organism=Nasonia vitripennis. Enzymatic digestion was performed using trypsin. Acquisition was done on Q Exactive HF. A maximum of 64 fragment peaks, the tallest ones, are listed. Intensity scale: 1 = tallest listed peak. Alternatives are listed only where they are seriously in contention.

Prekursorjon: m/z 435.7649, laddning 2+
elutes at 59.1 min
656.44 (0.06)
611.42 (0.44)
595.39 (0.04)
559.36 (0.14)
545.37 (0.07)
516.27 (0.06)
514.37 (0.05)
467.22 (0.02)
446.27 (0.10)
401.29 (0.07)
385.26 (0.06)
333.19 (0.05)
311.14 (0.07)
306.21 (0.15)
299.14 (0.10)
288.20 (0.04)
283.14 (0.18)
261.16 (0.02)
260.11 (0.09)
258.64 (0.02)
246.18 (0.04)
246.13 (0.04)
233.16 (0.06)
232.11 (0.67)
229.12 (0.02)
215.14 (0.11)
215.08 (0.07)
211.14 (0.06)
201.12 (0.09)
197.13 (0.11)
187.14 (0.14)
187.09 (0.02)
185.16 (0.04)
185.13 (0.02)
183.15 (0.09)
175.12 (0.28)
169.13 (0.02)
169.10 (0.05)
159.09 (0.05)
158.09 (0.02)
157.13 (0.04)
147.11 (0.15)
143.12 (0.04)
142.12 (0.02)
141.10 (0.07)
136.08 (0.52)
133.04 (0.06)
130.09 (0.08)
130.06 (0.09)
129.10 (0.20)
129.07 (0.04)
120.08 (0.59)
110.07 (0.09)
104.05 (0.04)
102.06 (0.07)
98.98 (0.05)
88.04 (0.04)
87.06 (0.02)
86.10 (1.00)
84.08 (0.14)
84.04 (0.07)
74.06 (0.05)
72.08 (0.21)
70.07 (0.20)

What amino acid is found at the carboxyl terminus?
Arginine, symbol R.

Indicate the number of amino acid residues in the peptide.
7 amino acid residues.

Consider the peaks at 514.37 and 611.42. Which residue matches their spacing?
Here the gap is 97.05, a match for proline (P) with its residue mass of 97.05.

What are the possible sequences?
  C[Carbamidomethyl]VPLLLR 98%

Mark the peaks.
* 175.12 = y1 +R
* 288.20 = y2 +L
* 401.29 = y3 +L
* 514.37 = y4 +L
* 611.42 = y5 +P
* 306.21 = y5(2+)
* 260.11 = b2 +C[Carbamidomethyl]V
* 158.09 = y1-17
* 133.04 = a1
* 232.11 = a2
* 169.13 = internal-VP-28
* 183.15 = internal-PL-28
* 197.13 = internal-VP
* 211.14 = internal-PL
* 70.07 = imm(P)
* 72.08 = imm(V)
* 86.10 = imm(L/I)

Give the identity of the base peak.
It is imm(L/I) at m/z 86.10: the immonium ion of leucine or isoleucine.

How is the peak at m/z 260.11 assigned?
m/z 260.11 is due to b2, that is, the first 2 residues (CV), charge 1+.

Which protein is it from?
Serine/threonine-protein phosphatase 4 regulatory subunit 1 (100120252, A0A7M7G4L5), residues 280 to 286.

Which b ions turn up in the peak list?
b2.